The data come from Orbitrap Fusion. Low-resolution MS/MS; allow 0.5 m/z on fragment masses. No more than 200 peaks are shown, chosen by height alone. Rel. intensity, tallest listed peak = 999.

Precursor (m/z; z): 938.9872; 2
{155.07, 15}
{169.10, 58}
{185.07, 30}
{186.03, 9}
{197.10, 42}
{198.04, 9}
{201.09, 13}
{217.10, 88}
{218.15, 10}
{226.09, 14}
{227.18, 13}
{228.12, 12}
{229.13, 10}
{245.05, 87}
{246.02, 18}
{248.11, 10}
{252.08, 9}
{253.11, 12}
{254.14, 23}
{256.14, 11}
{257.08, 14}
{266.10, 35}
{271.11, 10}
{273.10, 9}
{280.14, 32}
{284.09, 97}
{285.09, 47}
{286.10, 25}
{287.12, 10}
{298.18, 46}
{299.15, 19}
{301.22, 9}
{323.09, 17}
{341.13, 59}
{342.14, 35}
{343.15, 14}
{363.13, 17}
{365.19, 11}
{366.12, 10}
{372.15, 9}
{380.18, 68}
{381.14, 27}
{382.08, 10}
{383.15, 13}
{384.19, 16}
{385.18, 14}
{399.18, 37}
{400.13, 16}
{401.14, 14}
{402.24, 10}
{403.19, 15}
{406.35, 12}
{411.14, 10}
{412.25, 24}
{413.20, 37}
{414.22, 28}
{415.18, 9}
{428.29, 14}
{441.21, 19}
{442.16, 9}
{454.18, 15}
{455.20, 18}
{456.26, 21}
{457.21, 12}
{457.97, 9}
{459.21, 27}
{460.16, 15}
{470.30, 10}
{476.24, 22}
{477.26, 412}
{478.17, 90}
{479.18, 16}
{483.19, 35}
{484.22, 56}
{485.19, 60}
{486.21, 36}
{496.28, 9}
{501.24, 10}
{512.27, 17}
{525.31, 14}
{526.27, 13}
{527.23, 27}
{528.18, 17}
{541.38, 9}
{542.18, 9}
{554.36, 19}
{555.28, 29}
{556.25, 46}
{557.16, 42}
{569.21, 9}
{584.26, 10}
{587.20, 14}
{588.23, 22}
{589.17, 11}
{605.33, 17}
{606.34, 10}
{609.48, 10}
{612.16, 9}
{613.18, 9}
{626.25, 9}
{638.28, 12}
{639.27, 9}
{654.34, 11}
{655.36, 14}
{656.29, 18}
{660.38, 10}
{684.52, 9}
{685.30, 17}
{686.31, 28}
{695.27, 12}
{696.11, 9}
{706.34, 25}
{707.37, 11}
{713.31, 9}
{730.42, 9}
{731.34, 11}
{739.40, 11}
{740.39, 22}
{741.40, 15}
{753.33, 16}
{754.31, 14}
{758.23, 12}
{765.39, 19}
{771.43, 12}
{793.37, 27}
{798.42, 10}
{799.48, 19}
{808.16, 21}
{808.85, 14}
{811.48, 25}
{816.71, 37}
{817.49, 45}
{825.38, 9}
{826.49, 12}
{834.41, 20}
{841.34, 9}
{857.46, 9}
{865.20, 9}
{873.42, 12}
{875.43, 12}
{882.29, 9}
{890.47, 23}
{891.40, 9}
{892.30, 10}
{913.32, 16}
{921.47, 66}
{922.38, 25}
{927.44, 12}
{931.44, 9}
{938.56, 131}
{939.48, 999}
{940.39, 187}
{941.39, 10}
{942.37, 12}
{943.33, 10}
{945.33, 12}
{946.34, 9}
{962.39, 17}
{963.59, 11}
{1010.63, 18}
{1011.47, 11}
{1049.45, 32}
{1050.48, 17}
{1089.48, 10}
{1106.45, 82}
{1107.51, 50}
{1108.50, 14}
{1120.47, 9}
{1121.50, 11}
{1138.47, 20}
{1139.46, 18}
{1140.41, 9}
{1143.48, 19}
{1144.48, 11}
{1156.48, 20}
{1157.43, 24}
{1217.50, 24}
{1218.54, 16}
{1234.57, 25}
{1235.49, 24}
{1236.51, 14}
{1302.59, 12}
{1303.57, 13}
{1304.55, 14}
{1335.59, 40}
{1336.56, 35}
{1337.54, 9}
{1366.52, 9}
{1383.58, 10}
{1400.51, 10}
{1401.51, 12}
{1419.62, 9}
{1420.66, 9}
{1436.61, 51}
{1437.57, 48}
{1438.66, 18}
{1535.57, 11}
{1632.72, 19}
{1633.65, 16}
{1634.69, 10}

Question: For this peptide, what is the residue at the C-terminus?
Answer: Lysine, K.

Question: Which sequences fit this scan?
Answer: PFPVTTQGSQQTQPPQK[Label:13C(6)15N(2)]
Estimated probability: 99%

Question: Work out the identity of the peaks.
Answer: 155.07 y1 | 217.10 a2 | 245.05 b2 | 266.10 y2-17 | 342.14 b3 | 363.13 y3-17 | 380.18 y3 | 413.20 a4 | 441.21 b4 | 459.21 y4-18 | 477.26 y4 | 478.17 y4 iso1 | 588.23 y5-17 | 589.17 y5-17 iso1 | 605.33 y5 | 706.34 y6 | 707.37 y6 iso1 | 753.33 b7-18 | 771.43 b7 | 816.71 y15^2 | 834.41 y7 | 1049.45 y9 | 1050.48 y9 iso1 | 1089.48 y10-17 | 1106.45 y10 | 1107.51 y10 iso1 | 1217.50 y11-17 | 1218.54 y11-17 iso1 | 1234.57 y11 | 1235.49 y11 iso1 | 1335.59 y12 | 1336.56 y12 iso1 | 1383.58 b13-17 | 1400.51 b13 | 1419.62 y13-17 | 1420.66 y13-17 iso1 | 1436.61 y13 | 1437.57 y13 iso1

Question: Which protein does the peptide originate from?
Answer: Poly(A) polymerase alpha (PAPOLA, P51003), residues 2 to 18.

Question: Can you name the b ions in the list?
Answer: b2, b3, b4, b7 and b13.